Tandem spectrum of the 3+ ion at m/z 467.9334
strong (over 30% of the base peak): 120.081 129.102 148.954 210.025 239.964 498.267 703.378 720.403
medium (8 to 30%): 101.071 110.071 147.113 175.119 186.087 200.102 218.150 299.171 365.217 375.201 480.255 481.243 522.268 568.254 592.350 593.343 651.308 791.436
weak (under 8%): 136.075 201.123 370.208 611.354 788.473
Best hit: QAIGQLAQNLFAK
P(correct): 0.99
Formula: C63H104N18O18; Precursor mass error: +0.5 ppm; Explained intensity: 62%; Bond coverage: 9 of 12; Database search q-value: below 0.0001; Precursor neutral mass: 1400.778 Da; Residues whose order the peaks leave open: Q1-A2, I3-G4, N9-L10
Peak labels: {"147.11": "y(1)", "218.15": "y(2)", "365.22": "y(3)", "592.35": "y(5)", "720.40": "y(6)", "791.44": "y(7)", "200.10": "b(2)", "370.21": "b(4)", "498.27": "b(5)", "611.35": "b(6)", "129.10": "y(1)-H2O", "201.12": "y(2)-NH3", "703.38": "y(6)-NH3", "480.26": "b(5)-H2O", "481.24": "b(5)-NH3", "593.34": "b(6)-H2O", "101.07": "a(1)", "186.09": "int. GQ", "299.17": "int. IGQ", "375.20": "int. NLF", "120.08": "F immonium"}

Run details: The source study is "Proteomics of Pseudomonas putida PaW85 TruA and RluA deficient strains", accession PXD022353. In terms of species, the sample is from Pseudomonas putida KT2440. The sample: strain: PaW85 (KT2440 isogenic); material: whole cells; genotype: wild type; medium: M9 glucose + casamino acids; time: mid-log phase. Proteins were digested with trypsin. The mass spectrometer used for acquisition was LTQ Orbitrap XL.